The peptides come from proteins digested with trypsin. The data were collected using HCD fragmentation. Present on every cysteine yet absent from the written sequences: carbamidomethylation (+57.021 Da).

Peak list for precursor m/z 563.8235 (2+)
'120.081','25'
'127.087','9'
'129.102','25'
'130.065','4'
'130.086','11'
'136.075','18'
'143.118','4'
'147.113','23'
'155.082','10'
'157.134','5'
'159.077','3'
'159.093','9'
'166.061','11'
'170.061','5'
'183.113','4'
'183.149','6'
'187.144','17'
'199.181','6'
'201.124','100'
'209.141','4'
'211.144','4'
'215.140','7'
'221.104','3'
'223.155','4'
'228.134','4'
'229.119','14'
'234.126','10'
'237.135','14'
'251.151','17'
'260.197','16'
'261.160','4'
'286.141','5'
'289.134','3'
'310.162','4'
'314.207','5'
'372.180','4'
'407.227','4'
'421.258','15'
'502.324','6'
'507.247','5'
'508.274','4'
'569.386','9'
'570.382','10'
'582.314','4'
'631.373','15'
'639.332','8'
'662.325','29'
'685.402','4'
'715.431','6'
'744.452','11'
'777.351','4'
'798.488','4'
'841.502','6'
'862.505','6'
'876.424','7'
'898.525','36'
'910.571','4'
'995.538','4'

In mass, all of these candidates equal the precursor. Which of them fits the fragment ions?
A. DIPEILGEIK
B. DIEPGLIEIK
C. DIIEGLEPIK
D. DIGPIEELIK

D, peptide DIGPIEELIK. Matched ions (b and y): 4 for A, 5 for B, 4 for C and 10 for D.

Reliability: 99%
Labelled peaks: 127.087 is internal-GP-28 | 129.102 is y1-18 | 130.086 is y1-17 | 147.113 is y1 | 155.082 is internal-GP | 183.149 is internal-PI-28 | 201.124 is a2 | 211.144 is internal-PI | 229.119 is b2 | 260.197 is y2 | 286.141 is b3 | 372.180 is internal-IEE | 421.258 is y7^2+ | 502.324 is y4 | 582.314 is internal-PIEEL | 631.373 is y5 | 744.452 is y6 | 841.502 is y7 | 898.525 is y8